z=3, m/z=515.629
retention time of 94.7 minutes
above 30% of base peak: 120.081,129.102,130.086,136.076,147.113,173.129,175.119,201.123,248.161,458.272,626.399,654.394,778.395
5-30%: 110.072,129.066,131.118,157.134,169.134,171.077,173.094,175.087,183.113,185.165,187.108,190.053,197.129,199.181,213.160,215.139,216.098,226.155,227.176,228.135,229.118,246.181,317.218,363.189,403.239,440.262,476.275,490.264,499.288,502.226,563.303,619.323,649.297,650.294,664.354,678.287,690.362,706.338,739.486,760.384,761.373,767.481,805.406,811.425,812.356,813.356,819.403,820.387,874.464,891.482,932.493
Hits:
  RLTSPVINTSLDTK	0.99
Mods: none
Chemical formula: C66H117N19O23
Monoisotopic mass: 1543.8570 Da
Explained intensity: 45%
Cleavages seen: 9 of 13
Neutral mass: 1543.865 Da
Order not shown by the fragments: R1-S4, P5-V6
Annotation: 129.102: y1-H2O, 130.086: y1-NH3, 147.113: y1, 173.094: y3-H2O 2+, 248.161: y2, 363.189: y3, 440.262: b4-H2O, 458.272: b4, 476.275: y4, 563.303: y5, 626.399: a6, 654.394: b6, 664.354: y6, 739.486: a7, 760.384: y7-H2O, 761.373: y7-NH3, 767.481: b7, 778.395: y7, 874.464: y8-NH3, 891.482: y8

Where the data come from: This sample is of Homo sapiens origin. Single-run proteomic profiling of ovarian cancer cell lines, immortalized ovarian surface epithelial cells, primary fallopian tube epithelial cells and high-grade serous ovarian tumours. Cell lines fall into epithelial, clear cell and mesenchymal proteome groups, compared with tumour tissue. Sample details: material: cell line; strain: HEYA8. Proteins were proteolysed with trypsin. Which fragmentation method? HCD.